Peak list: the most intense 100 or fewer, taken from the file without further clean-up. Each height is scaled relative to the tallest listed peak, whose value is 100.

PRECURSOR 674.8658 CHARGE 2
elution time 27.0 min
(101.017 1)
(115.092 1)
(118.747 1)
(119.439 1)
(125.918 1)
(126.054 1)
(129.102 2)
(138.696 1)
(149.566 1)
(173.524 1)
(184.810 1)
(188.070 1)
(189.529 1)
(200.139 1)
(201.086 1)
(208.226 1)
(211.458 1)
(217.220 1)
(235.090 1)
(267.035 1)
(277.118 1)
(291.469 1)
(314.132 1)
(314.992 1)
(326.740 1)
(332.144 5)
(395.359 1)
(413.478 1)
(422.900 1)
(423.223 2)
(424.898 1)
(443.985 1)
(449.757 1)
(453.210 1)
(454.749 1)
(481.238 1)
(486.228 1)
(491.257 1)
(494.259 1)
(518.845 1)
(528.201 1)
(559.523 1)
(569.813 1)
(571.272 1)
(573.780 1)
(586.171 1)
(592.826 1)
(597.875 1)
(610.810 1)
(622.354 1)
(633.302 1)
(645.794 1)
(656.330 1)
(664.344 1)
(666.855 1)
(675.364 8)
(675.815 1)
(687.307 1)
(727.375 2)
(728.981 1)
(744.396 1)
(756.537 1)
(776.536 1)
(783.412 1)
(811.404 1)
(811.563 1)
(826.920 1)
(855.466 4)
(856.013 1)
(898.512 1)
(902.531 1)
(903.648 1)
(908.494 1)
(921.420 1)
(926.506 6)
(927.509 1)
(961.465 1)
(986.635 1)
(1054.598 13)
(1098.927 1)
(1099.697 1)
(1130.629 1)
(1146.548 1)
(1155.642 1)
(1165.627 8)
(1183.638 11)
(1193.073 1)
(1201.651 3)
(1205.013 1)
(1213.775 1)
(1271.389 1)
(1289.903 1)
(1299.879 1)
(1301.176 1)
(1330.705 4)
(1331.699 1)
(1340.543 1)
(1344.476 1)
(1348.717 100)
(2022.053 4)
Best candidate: REAELGAKAKEF, probability 90%
Monoisotopic mass: 1347.7147 Da
Species: Homo sapiens
Observed mass: 1347.717 Da
Peak labels: 277.118: y2-H2O; 423.223: y3; 454.749: b9-H2O(2+); 486.228: b4; 494.259: y4; 622.354: y5; 656.330: b6; 727.375: b7; 855.466: b8; 898.512: a9; 908.494: b9-H2O; 926.506: b9; 927.509: b9 isotope; 1054.598: b10; 1155.642: a11; 1165.627: b11-H2O; 1183.638: b11; 1348.717: p

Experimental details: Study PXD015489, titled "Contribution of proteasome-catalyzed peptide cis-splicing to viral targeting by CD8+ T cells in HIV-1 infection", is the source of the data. The sample was prepared from Homo sapiens. Recorded for this sample: strain: C8166; material: T cell line cells; treatment: HIV-1 IIIB infection; extract: HLA class I-bound peptides (W6/32 immunoprecipitation). These peptides were analyzed without prior protease digestion. Instrument for these spectra: Orbitrap Fusion Lumos.